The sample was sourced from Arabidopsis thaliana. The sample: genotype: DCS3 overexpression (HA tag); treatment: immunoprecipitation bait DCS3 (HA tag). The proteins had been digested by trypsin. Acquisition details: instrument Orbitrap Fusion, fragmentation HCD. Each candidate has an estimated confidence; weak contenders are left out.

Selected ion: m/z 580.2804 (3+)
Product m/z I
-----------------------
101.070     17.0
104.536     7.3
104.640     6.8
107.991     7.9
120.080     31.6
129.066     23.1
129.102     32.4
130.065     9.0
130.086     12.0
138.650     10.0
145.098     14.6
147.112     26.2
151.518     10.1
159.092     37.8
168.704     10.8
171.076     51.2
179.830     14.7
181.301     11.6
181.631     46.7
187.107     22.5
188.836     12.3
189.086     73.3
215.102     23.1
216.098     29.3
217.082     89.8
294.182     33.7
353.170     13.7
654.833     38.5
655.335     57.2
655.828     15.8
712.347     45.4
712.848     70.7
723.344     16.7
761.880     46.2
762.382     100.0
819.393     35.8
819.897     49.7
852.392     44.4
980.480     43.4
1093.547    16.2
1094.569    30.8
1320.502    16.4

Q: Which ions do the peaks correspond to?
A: 101.07 = imm(Q), 120.08 = imm(F), 129.10 = y1-H2O, 130.09 = y1-NH3, 147.11 = y1, 159.09 = imm(W), 187.11 = int. DV-CO, 189.09 = a2, 215.10 = int. DV, 216.10 = int. SQ, 217.08 = b2, 294.18 = y2, 353.17 = y5-H2O++, 654.83 = y10++, 655.34 = y10++ iso1, 712.35 = y11++, 712.85 = y11++ iso1, 723.34 = y5, 761.88 = y12++, 819.39 = y13++, 819.90 = y13++ iso1, 852.39 = y6, 980.48 = y7

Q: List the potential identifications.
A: TDVDSQLKEENWFK [almost certain, 99%]

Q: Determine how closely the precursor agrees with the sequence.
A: Calculation gives m/z 580.2809, hence an error of -0.9 ppm.

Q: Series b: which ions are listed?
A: b2.